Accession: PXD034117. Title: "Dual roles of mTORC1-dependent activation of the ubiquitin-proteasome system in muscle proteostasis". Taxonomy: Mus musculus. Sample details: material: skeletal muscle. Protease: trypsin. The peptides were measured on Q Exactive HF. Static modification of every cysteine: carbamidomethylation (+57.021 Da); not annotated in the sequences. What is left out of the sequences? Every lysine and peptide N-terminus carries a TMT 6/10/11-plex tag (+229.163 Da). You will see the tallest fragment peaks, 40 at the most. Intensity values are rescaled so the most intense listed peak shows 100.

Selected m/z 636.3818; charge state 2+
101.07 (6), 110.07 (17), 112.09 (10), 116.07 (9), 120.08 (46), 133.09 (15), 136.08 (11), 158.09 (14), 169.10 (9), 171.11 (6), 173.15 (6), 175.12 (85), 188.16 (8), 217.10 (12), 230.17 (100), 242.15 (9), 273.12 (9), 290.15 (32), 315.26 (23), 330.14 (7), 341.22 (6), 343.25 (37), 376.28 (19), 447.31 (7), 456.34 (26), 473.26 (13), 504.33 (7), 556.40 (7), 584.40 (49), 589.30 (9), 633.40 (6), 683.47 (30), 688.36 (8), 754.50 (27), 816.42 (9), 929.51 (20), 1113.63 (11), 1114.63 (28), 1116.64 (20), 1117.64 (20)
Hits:
1. LLQVAVEDR [99%]
Calculated monoisotopic mass: 1270.7448 Da
Cleavages seen: 7 of 8
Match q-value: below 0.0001
Measured neutral mass: 1270.749 Da
Fragment assignments: intact tag = 230.17, y1 = 175.12, b3 = 584.40, b1 = 343.25, y2 = 290.15, b4 = 683.47, b5 = 754.50, b2 = 456.34, a1 = 315.26, y8 = 929.51, y1-NH3 = 158.09, imm R-NH3 = 112.09, y2-NH3 = 273.12, internal LQ = 242.15, y7 = 816.42, y5 = 589.30, y6 = 688.36, a3 = 556.40, internal LQV = 341.22, internal VA = 171.11, imm Q = 101.07